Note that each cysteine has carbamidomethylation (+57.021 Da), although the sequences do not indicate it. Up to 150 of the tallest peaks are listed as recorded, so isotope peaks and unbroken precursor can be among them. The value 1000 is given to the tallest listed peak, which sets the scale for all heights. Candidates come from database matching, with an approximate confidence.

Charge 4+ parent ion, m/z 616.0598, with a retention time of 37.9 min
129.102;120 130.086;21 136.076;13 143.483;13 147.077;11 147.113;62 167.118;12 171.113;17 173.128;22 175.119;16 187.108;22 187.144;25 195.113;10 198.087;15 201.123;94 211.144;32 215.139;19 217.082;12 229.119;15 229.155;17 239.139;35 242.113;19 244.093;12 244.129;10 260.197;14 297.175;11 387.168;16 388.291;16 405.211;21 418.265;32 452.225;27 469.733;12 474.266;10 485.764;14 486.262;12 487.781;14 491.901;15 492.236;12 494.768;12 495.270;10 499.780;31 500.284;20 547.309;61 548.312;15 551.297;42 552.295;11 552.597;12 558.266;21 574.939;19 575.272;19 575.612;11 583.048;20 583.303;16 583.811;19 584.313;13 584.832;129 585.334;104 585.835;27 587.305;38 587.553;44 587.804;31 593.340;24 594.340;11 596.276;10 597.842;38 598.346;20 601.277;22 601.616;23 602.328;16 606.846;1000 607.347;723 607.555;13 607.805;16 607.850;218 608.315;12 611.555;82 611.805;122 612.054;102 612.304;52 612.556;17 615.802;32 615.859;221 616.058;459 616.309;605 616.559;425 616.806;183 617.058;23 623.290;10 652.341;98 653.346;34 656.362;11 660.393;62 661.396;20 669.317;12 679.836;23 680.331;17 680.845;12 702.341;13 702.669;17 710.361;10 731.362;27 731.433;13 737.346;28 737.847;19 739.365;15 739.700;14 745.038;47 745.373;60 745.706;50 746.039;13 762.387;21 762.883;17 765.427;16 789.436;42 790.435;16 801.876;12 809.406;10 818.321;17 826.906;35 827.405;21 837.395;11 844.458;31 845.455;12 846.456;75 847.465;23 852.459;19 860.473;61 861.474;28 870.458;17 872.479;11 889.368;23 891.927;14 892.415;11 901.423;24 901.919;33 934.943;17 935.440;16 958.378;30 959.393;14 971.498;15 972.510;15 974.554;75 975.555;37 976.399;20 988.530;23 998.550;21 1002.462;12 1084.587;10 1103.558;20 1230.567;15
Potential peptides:
1. DLKVHSEEYEKN[Deamidated]QAEIEATVK | 98%
Formula: C106H169N27O40 | Theoretical neutral mass: 2460.2020 Da | Error: +3.3 ppm | Bond coverage: 16 of 20 | Protein: Mitotic chromosome and X-chromosome-associated protein mix-1 (mix-1, Q09591) | Residues: 759-779 | Protein's organism: Caenorhabditis elegans | Observed mass: 2460.210 Da | Residues whose order the peaks leave open: S6-E7, Y9-E10, A18-V20
Fragment assignments: parent^4 isotope at 616.31 | parent^4 at 616.06 | parent^4 2nd isotope at 616.56 | parent^4 3rd isotope at 616.81 | parent-17^4 at 611.81 | y1-18 at 129.10 | parent-17^4 isotope at 612.05 | a2 at 201.12 | parent-18^4 at 611.56 | y6 at 660.39 | y1 at 147.11 | y8 at 860.47 | y5 at 547.31 | y19^3 isotope at 745.37 | parent-17^4 2nd isotope at 612.30 | y19^3 2nd isotope at 745.71 | y19^3 at 745.04 | y20^4 isotope at 587.55 | y7 at 789.44 | y20^4 at 587.31 | y14^2 at 826.91 | b15^2 isotope at 901.92 | y4 at 418.27 | y20^4 2nd isotope at 587.80 | y8 isotope at 861.47 | b12^2 at 737.35 | b5 at 593.34 | b15^2 at 901.42 | b15^3 isotope at 601.62 | b11^2 at 679.84 | y9 at 988.53 | b15^3 at 601.28 | y14^2 isotope at 827.41 | b14^3 at 558.27 | y13^2 at 762.39 | b7^2 at 405.21 | y1-17 at 130.09 | y10 at 1103.56 | y6 isotope at 661.40 | b12^2 isotope at 737.85 | y16^2 at 934.94 | parent-17^4 3rd isotope at 612.56 | y2-17 at 229.16 | y13^2 isotope at 762.88 | y18^3 isotope at 702.67 | y16^2 isotope at 935.44 | y7 isotope at 790.44 | y5 isotope at 548.31 | b10 at 1230.57 | b2 at 229.12 | b12^3 at 491.90 | y9-17 at 971.50 | y9-18^2 at 485.76 | y19^3 3rd isotope at 746.04 | y18^3 at 702.34 | imm. Y at 136.08 | b12^3 isotope at 492.24 | y9^2 at 494.77 | b8^2 at 469.73 | y9-18^2 isotope at 486.26 | y17^3 at 669.32 | b5^2 at 297.18 | b5 isotope at 594.34 | b15-18^2 at 892.42 | y9^2 isotope at 495.27

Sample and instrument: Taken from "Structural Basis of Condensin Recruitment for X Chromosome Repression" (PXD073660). Taxon: Caenorhabditis elegans. The digesting enzyme was trypsin. Tandem mass spectra were obtained on Orbitrap Ascend.